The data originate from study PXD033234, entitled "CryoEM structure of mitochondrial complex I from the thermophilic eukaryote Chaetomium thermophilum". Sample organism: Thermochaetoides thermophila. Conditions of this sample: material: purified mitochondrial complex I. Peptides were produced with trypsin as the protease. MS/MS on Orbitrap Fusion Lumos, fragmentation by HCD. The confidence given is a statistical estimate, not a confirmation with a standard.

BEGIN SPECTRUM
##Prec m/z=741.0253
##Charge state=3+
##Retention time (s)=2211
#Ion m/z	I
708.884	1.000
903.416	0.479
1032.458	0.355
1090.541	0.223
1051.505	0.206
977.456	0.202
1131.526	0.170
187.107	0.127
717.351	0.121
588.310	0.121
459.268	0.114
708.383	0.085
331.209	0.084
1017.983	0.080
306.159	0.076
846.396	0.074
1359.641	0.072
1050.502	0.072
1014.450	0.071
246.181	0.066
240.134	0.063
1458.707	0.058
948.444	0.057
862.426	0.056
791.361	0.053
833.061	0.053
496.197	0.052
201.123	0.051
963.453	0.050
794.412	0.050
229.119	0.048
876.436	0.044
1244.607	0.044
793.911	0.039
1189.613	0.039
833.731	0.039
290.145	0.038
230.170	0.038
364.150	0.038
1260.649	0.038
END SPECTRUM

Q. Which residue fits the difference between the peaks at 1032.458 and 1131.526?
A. The interval measures 99.068 and matches valine (V), residue mass 99.068.

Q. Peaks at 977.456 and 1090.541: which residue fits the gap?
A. That is a gap of 113.085, so it matches leucine or isoleucine (L/I) (residue mass 113.084).

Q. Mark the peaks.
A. 187.11: b2; 201.12: internal DI-28; 229.12: internal DI; 331.21: y3; 459.27: y4; 588.31: y5; 717.35: y6; 793.91: y14^2; 794.41: y14^2 isotope; 846.40: y7; 862.43: b8; 903.42: y8; 977.46: b9; 1014.45: y9-18; 1017.98: y18^2; 1032.46: y9; 1090.54: b10; 1131.53: y10; 1189.61: b11; 1244.61: y11; 1359.64: y12; 1458.71: y13

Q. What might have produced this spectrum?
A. SVGDFEKVDIVEGEEEQGVR [99%]

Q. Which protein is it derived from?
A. Protein YOP1 (CTHT_0044680, G0S961, Chaetomium thermophilum), residues 284 to 303.

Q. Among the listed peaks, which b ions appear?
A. b2, b8, b9, b10 and b11.

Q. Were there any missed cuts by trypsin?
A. 1 (after K7).

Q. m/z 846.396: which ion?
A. m/z: 846.396 | Ion: y7 | Description: the last 7 residues (EEEQGVR), charge 1+